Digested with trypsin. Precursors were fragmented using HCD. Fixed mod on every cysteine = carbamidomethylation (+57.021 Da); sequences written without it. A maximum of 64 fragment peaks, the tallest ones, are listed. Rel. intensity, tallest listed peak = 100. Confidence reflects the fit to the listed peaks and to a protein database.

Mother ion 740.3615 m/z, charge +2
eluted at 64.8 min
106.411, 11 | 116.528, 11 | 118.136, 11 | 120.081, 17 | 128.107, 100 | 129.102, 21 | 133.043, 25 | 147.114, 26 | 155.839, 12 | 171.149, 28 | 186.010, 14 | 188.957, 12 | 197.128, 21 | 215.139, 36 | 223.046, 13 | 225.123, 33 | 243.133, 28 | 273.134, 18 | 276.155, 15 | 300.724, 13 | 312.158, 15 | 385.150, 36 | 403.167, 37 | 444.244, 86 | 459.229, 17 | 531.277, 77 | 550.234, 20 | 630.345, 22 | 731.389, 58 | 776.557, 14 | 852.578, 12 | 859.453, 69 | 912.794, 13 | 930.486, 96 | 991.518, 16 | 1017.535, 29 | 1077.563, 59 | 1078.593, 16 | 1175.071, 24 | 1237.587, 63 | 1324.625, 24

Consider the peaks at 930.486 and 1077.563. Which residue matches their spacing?
It works out to 147.077, which fits phenylalanine (F) (residue mass 147.068).

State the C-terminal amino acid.
Lysine, i.e. K.

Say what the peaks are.
mz,ion
147.11,y1+ +K
276.16,y2+ +E
444.24,y4+ +PA
531.28,y5+ +S
630.35,y6+ +V
731.39,y7+ +T
859.45,y8+ +Q
930.49,y9+ +A
1077.56,y10+ +F
1237.59,y11+ +C
1324.63,y12+ +S
243.13,b2+ +[Acetyl]-LS
403.17,b3+ +C
550.23,b4+ +F
129.10,y1-H2O+
225.12,b2-H2O+
385.15,b3-H2O+
128.11,a1+
215.14,a2+
120.08,F immonium
133.04,C(cam) immonium

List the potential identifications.
[Acetyl]-LSCFAQTVSPAEK 0.99